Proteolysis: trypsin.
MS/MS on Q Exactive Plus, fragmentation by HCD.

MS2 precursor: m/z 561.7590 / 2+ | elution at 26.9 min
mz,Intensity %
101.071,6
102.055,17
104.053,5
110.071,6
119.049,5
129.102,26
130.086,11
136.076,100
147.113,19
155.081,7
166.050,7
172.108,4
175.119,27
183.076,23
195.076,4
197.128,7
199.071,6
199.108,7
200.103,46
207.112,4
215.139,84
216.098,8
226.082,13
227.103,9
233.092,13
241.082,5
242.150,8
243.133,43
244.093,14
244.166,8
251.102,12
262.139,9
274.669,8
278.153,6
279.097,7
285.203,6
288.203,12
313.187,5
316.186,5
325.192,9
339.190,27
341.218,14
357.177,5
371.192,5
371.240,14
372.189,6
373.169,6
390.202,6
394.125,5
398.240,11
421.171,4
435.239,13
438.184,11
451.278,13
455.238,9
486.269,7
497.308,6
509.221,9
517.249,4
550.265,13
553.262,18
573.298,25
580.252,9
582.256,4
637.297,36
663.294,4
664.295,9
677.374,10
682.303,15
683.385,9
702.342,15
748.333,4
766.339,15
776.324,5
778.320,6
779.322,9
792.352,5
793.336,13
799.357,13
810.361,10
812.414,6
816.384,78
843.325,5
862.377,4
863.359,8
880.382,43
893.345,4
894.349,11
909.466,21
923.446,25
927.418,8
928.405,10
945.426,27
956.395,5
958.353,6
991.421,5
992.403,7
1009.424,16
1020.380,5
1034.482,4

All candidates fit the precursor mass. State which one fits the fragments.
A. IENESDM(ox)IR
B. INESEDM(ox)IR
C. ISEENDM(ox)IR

Option A, IENESDM(ox)IR.

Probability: 0.99
Peak annotations: 215.14 [a2], 816.38 [y7-CH4SO], 880.38 [y7], 243.13 [b2], 637.30 [y5], 945.43 [y8-CH4SO], 175.12 [y1], 573.30 [y5-CH4SO], 102.06 [Imm-E], 1009.42 [y8], 702.34 [y6-CH4SO], 766.34 [y6], 371.24 [y3-CH4SO], 550.27 [y4], 435.24 [y3], 288.20 [y2], 863.36 [y7-NH3], 486.27 [y4-CH4SO], 992.40 [y8-NH3], 357.18 [b3], 104.05 [Imm-M], 991.42 [y8-H2O], 748.33 [y6-H2O], 862.38 [y7-H2O]
Likely co-fragmented peptide: AQLQEYQDK (2+, m/z 561.78): 147.11 [y1], 200.10 [b2], 262.14 [y2], 313.19 [b3], 553.26 [y4], 682.30 [y5], 810.36 [y6], 923.45 [y7]